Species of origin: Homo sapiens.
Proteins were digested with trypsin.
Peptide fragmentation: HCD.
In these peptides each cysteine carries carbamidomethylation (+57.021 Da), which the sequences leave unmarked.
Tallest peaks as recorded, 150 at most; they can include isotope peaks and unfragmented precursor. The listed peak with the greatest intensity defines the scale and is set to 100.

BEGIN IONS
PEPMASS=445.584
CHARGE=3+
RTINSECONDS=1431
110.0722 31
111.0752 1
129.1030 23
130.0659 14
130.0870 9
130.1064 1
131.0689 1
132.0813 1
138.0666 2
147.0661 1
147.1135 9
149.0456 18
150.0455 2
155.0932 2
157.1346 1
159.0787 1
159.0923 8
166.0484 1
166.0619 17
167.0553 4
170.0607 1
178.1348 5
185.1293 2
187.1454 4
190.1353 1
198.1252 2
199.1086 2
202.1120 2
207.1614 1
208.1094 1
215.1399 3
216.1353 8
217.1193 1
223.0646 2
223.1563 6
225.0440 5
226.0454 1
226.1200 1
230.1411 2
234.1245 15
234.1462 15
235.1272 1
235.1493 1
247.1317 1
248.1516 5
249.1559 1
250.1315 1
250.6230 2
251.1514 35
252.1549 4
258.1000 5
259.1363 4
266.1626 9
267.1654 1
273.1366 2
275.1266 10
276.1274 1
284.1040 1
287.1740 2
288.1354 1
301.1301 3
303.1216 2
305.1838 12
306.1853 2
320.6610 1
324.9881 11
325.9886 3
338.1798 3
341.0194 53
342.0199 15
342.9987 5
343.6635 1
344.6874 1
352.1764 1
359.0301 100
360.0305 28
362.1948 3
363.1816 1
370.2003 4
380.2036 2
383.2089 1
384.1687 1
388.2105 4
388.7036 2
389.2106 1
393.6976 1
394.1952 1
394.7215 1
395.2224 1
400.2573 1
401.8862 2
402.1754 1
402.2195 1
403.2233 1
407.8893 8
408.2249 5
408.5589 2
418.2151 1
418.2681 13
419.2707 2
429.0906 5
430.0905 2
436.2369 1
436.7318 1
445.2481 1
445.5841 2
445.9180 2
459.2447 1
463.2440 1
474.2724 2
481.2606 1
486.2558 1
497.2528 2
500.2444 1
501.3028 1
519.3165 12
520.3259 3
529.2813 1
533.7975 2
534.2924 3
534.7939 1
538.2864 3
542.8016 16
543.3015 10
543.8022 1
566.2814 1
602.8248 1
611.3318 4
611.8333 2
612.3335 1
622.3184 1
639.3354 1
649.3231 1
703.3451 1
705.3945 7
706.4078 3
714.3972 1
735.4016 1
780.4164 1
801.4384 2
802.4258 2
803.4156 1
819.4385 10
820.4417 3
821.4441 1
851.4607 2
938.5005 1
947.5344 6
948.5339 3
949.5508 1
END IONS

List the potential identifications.
IHHKNWTLASK [99%]

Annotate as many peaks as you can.
147.1135 = y1; 234.1462 = y2; 305.1838 = y3; 418.2681 = y4; 519.3165 = y5; 705.3945 = y6; 819.4385 = y7; 947.5344 = y8; 474.2724 = y8++; 542.8016 = y9++; 611.3318 = y10++; 407.8893 = y10+++; 251.1514 = b2; 388.2105 = b3; 459.2447 = b7++; 129.1030 = y1-H2O; 130.0870 = y1-NH3; 216.1353 = y2-H2O; 217.1193 = y2-NH3; 287.1740 = y3-H2O; 400.2573 = y4-H2O; 501.3028 = y5-H2O; 344.6874 = y6-NH3++; 533.7975 = y9-H2O++; 534.2924 = y9-NH3++; 370.2003 = b3-H2O; 223.1563 = a2; 445.5841 = precursor+++; 380.2036 = HKN internal; 403.2233 = HHK internal; 110.0722 = imm(H); 159.0923 = imm(W); 111.0752 = imm(H) isotope; 130.1064 = y1-H2O isotope; 235.1493 = y2 isotope; 252.1549 = b2 isotope; 306.1853 = y3 isotope; 389.2106 = b3 isotope; 408.2249 = y10+++ isotope; 408.5589 = y10+++ 2nd isotope; 419.2707 = y4 isotope; 445.9180 = precursor+++ isotope; 534.7939 = y9-NH3++ isotope; 543.3015 = y9++ isotope; 543.8022 = y9++ 2nd isotope; 611.8333 = y10++ isotope; 612.3335 = y10++ 2nd isotope; 820.4417 = y7 isotope; 821.4441 = y7 2nd isotope; 948.5339 = y8 isotope